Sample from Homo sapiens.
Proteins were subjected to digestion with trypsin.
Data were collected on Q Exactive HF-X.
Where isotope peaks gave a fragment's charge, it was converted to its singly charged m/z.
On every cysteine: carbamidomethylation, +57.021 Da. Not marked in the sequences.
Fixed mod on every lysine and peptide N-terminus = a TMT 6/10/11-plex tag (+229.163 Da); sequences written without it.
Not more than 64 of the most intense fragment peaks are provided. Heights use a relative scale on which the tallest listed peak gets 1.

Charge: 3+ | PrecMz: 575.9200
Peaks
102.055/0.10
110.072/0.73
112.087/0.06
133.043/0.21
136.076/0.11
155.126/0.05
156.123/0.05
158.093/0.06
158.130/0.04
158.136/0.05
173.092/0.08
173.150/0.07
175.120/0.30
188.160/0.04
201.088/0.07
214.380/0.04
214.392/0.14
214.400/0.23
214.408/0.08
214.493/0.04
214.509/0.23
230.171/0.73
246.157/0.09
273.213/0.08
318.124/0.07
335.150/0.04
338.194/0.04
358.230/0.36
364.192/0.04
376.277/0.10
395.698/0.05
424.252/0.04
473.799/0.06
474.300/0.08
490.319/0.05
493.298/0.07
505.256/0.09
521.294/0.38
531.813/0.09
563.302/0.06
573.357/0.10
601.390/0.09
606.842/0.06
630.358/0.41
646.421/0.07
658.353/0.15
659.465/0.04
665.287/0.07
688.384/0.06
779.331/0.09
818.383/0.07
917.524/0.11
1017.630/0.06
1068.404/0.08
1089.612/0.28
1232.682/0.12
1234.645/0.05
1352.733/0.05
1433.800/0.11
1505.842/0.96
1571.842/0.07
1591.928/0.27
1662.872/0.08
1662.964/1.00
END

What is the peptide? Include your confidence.
QYHCENCGICR (secure, 99%)

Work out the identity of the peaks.
imm. H 110.072, whole tag 230.171, a3 630.358, b2 521.294, b1 358.230, y1 175.120, imm. C(cam) 133.043, b3 658.353, imm. Y 136.076, imm. E 102.055, y4 505.256, y6 779.331, y8 1068.404, a2 493.298, b4 818.383, y2-NH3 318.124, y5 665.287, imm. R-NH3 112.087, y1-NH3 158.093, y2 335.150